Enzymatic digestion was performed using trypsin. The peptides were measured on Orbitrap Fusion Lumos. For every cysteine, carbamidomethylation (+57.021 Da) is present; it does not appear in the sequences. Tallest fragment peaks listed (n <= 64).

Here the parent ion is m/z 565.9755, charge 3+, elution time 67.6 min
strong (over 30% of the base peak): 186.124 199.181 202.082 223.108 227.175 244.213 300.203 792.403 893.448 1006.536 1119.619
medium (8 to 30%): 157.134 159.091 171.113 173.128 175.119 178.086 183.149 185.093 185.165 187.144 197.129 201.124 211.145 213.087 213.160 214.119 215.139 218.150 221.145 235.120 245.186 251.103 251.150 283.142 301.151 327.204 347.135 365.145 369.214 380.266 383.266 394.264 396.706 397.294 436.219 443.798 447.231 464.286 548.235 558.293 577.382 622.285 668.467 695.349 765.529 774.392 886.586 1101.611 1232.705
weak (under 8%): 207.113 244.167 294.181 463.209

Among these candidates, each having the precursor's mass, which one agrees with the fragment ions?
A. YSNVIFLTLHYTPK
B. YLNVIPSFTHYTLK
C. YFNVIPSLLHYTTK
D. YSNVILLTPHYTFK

D (YSNVILLTPHYTFK). Matched b and y ion counts: 5 for A, 0 for B, 0 for C and 12 for D.

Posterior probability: 99%
Peak annotations: a2 223.108, b2 251.103, int(SNV-H2O) 283.142, y2 294.181, int(SNV) 301.151, int(NVI) 327.204, b3-H2O 347.135, b3 365.145, y6^2 396.706, y7^2 447.231, y4 558.293, y5 695.349, y6-H2O 774.392, y6 792.403, y7 893.448, y8 1006.536, y9-H2O 1101.611, y9 1119.619, y10 1232.705